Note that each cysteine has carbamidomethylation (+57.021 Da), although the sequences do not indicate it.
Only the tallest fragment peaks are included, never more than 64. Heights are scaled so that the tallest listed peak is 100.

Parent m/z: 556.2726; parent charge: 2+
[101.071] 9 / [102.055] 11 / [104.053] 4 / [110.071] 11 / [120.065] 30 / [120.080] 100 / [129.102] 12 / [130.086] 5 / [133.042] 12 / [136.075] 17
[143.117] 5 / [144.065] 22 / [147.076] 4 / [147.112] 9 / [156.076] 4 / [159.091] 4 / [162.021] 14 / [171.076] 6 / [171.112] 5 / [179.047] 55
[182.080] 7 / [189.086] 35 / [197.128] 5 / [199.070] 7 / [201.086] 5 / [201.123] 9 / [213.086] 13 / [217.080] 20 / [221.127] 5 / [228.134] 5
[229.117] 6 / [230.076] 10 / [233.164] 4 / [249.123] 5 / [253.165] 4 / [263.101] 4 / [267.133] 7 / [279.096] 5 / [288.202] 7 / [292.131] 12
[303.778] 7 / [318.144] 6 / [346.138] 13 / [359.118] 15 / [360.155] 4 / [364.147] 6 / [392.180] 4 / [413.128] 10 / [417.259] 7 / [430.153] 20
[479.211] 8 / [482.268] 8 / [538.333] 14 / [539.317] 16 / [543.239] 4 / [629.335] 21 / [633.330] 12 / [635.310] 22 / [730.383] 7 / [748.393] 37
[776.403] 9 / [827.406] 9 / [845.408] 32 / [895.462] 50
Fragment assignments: y1 +T 120.065 | y2 +F 267.133 | y4 +PD 479.211 | y5 +R 635.310 | y6 +L 748.393 | y7 +F 895.462 | b2 +DT 217.080 | b3 +F 364.147 | b5 +LR 633.330 | b6 +P 730.383 | b7 +D 845.408 | y1-H2O 102.055 | y2-H2O 249.123 | b2-H2O 199.070 | b3-H2O 346.138 | b7-H2O 827.406 | a2 189.086 | int PD 213.086 | int DF 263.101 | int PDF 360.155 | int FLR 417.259 | int LRPD 482.268 | Imm-F 120.080
Proposed peptide: DTFLRPDFT
Probability correct: 0.99
Modifications: none
Molecular formula: C51H74N12O16
Mass error: -3.5 ppm
Backbone bonds with an ion: 7 of 8
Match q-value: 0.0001
Source protein: Dipeptidyl peptidase 3 (LOC116306260, A0A6P8IXL7)
Precursor neutral mass: 1110.531 Da
Termini: one end was not made by the enzyme
Residues whose order the peaks leave open: D1-T2

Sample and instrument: The sample originates from Actinia fragacea. Sample conditions: extract: SDT buffer protein extract, trypsin digest. Digestion: trypsin. Acquisition details: instrument Q Exactive HF, fragmentation HCD.